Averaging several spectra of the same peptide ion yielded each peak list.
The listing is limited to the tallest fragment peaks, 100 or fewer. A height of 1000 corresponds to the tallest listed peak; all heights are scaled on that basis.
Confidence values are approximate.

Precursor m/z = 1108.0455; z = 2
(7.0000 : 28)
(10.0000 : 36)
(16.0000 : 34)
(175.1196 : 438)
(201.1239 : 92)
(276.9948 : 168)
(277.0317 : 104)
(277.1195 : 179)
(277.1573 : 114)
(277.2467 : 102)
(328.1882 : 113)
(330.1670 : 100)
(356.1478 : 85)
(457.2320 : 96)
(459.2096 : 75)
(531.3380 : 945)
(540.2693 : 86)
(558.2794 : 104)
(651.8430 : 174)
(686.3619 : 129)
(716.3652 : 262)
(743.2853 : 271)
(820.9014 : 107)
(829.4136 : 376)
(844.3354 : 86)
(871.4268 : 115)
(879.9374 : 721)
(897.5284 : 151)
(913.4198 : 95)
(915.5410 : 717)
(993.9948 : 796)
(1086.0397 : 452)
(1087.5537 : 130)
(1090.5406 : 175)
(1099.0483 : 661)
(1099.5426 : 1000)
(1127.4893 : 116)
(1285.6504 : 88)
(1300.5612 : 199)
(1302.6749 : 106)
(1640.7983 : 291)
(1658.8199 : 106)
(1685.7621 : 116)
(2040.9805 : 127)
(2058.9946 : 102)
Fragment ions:
| m/z | ion |
|---|---|
| 175.1196 | y1 |
| 201.1239 | a2 |
| 328.1882 | b3 |
| 330.1670 | int(VET) |
| 356.1478 | int(PEE) |
| 457.2320 | b4 |
| 459.2096 | int(EVET) |
| 531.3380 | y4 |
| 540.2693 | b5-H2O |
| 558.2794 | b5 |
| 651.8430 | y12^2 |
| 686.3619 | y6-NH3 |
| 716.3652 | y13^2 |
| 820.9014 | y15-NH3^2 |
| 829.4136 | y15^2 |
| 871.4268 | y16-NH3^2 |
| 879.9374 | y16^2 |
| 897.5284 | y8-H2O |
| 913.4198 | b8 |
| 915.5410 | y8 |
| 993.9948 | y18^2 |
| 1099.0483 | precursor-H2O^2 |
| 1099.5426 | precursor-NH3^2 |
| 1285.6504 | y12-NH3 |
| 1300.5612 | b12 |
| 1302.6749 | y12 |
| 1640.7983 | y15-NH3 |
| 2040.9805 | b19 |
First choice: VEVETPEENTGDVIGDLSRR
ID confidence: 99%
Modifications: none
Elemental formula: C91H151N27O37
Explained intensity: 78%
Bond coverage: 9 of 19
From protein: Elongation factor G (fusA, P0A6M8)
Protein's organism: Escherichia coli
Order not fixed by the main ion series: V1-E2, P6-E7, N9-D12, V13-D16, L17-R19

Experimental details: In terms of species, the sample is from Escherichia coli. Frag. method: HCD.